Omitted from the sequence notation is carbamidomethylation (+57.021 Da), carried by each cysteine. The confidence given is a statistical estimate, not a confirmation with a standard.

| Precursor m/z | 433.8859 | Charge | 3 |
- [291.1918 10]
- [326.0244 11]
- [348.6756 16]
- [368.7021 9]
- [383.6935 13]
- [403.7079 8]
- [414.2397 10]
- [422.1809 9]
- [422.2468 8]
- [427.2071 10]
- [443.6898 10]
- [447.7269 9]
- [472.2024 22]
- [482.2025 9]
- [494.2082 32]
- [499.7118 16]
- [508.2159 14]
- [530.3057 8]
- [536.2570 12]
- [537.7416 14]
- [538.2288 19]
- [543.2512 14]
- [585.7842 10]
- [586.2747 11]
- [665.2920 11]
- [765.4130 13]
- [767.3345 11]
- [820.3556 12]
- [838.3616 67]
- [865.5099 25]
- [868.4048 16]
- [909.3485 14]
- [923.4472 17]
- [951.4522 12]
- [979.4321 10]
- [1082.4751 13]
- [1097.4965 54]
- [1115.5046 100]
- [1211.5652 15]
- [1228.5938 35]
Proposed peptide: AITGASLADIMAK and a potassium ion in place of a proton (+37.956 Da), position not fixed by the fragments, uncertain, 40% or TIQYNM(ox)TRTR, outside chance, 5%
The evidence is split between these peptides.
Observed mass: 1298.636 Da
Fragment assignments, taking the likeliest candidate: 414.2397 b5, 820.3556 b9-18, 838.3616 b9, 868.4048 y8-18, 923.4472 a10, 951.4522 b10, 1082.4751 b11, 1097.4965 y11-18, 1115.5046 y11, 1211.5652 y12-17, 1228.5938 y12

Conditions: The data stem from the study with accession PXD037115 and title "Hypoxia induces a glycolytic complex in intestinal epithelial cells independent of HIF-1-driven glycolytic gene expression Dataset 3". Species sampled: Homo sapiens. Experimental condition: strain: Caco-2; material: cells. Peptides were generated by digestion with trypsin. Run on Q Exactive. Charge deconvolution was applied to those fragments whose charge was readable.